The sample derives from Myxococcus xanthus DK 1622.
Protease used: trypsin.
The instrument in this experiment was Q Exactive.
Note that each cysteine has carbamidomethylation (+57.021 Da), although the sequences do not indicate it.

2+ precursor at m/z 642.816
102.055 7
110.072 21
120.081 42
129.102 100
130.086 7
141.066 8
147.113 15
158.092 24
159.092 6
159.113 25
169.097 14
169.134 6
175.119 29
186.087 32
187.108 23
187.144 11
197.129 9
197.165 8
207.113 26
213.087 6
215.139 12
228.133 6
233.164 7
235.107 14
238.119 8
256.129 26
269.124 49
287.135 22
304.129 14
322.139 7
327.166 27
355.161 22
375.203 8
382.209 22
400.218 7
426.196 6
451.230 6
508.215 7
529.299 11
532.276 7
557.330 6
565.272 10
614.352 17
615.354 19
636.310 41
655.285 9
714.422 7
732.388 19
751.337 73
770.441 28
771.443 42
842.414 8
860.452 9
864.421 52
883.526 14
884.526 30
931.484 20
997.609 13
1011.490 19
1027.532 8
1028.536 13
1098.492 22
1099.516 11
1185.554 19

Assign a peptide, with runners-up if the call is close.
VSSFLDANFER - 0.99

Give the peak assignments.
102.055	imm. E
120.081	imm. F
158.092	y1-NH3
159.113	a2
169.097	b2-H2O
175.119	y1
187.108	b2
256.129	b3-H2O
287.135	y2-NH3
304.129	int. SSF-H2O
322.139	int. SSF
451.230	y3
565.272	y4
636.310	y5
751.337	y6
864.421	y7
1011.490	y8
1185.554	y10
Likely co-fragmented peptide: NATLIGVGPEALK [z=2] - y1 147.113, b2 186.087, b4 400.218, y5 557.330, y6 614.352, y8 770.441, y9 883.526